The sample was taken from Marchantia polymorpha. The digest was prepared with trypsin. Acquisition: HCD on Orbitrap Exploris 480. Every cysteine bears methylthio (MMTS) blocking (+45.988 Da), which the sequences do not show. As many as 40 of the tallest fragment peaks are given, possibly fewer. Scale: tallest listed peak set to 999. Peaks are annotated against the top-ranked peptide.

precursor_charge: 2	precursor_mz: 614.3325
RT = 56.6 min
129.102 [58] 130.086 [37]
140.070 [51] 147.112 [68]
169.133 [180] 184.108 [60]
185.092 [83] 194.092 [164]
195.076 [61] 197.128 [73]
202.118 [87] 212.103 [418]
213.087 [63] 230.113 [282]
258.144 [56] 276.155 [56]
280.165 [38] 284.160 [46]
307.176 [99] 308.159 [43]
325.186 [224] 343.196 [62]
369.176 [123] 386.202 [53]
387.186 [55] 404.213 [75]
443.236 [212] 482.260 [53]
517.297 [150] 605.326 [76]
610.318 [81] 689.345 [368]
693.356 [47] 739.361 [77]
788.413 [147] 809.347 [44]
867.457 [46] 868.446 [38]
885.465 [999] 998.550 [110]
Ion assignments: 147.112 y1 | 276.155 y2 | 404.213 y3 | 517.297 y4 | 689.345 y6 | 788.413 y7 | 885.465 y8 | 443.236 y8(2+) | 998.550 y9 | 230.113 b2 | 343.196 b3 | 129.102 y1-18 | 130.086 y1-17 | 258.144 y2-18 | 386.202 y3-18 | 387.186 y3-17 | 867.457 y8-18 | 868.446 y8-17 | 212.103 b2-18 | 213.087 b2-17 | 325.186 b3-18 | 693.356 b7-18 | 202.118 a2 | 605.326 parent-18(2+) | 169.133 int. PV-28 | 197.128 int. PV | 369.176 int. PVGD | 482.260 int. PVGDL | 610.318 int. PVGDLQ
ID: QTIPVGDLQEK, 99%
Elemental formula: C53H90N14O19; Calculated monoisotopic mass: 1226.6507 Da; Precursor mass error: -0.2 ppm; Explained intensity: 85%; Backbone bonds with an ion: 8 of 10; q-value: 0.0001; Observed mass: 1226.650 Da; Residues the ladder does not order: Q1-T2, G6-D7